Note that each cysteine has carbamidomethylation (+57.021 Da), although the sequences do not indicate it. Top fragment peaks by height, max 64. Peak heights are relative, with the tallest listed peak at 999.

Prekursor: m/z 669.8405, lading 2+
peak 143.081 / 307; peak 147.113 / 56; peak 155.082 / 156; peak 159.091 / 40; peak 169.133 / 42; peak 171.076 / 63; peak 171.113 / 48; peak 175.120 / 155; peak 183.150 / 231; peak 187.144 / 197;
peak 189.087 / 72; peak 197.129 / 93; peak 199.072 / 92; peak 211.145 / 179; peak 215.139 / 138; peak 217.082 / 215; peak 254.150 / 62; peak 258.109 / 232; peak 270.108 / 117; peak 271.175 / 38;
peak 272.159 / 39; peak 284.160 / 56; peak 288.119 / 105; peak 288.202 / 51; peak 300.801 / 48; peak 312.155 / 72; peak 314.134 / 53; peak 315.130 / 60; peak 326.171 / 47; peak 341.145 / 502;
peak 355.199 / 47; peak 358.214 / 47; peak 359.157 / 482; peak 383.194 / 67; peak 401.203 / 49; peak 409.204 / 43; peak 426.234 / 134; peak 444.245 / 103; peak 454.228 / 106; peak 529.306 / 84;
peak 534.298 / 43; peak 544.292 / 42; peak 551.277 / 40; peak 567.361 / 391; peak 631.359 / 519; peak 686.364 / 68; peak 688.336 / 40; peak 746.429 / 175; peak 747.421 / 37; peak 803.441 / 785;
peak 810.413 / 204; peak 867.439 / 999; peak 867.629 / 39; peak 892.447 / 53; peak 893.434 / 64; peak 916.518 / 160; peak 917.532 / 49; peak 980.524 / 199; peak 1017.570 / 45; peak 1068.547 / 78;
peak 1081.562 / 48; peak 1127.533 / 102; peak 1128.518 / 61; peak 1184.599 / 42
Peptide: unknown
Measured neutral mass: 1337.666 Da

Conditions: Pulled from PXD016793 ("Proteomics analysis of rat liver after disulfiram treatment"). Species: Rattus norvegicus. Recorded for this sample: strain: Sprague-Dawley; material: liver; treatment: none (standard diet alone); dose: 0 mg/kg body weight; medium: standard diet; time: 12 weeks. Enzyme used for proteolysis: trypsin. The mass spectrometer used was Q Exactive, with HCD as the fragmentation method.